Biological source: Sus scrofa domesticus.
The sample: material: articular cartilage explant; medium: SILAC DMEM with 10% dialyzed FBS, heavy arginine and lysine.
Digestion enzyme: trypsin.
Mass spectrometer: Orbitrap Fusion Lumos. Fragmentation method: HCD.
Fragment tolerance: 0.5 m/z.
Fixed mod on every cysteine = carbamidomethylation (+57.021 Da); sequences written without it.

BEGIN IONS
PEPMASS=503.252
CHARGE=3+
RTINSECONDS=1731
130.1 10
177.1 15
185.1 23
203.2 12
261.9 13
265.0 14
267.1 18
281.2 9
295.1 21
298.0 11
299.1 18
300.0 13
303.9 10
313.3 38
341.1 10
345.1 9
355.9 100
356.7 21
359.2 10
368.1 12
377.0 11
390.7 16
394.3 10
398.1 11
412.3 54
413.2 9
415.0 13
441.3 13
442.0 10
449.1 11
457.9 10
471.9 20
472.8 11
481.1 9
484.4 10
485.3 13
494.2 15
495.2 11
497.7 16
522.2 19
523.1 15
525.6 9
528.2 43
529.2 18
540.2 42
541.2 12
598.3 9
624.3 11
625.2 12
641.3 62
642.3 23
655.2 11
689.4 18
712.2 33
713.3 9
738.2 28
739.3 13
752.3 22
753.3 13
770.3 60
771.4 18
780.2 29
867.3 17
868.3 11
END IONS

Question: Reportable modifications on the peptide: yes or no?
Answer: Affirmative: a heavy SILAC label on R12.

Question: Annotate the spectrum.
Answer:
- 185.1: y(1)+
- 313.3: y(2)+
- 412.3: y(3)+
- 540.2: y(4)+
- 641.3: y(5)+
- 770.3: y(6)+
- 368.1: b(3)+
- 528.2: b(4)+
- 625.2: b(5)+
- 738.2: b(6)+
- 867.3: b(7)+
- 598.3: b(10)++
- 295.1: y(2)-H2O+
- 413.2: y(3)+ isotope
- 529.2: b(4)+ isotope
- 541.2: y(4)+ isotope
- 642.3: y(5)+ isotope
- 739.3: b(6)+ isotope
- 771.4: y(6)+ isotope
- 868.3: b(7)+ isotope

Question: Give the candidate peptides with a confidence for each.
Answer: MVHCPIETQVQR[Label:13C(6)15N(4)]
Estimated confidence: 0.99

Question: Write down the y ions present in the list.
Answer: y1, y2, y3, y4, y5 and y6.

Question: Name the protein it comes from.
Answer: Retinoic acid receptor responder protein 2 (RARRES2, A0A4X1UNM4), residues 350 to 361; it is shared, with other genes numbering 1.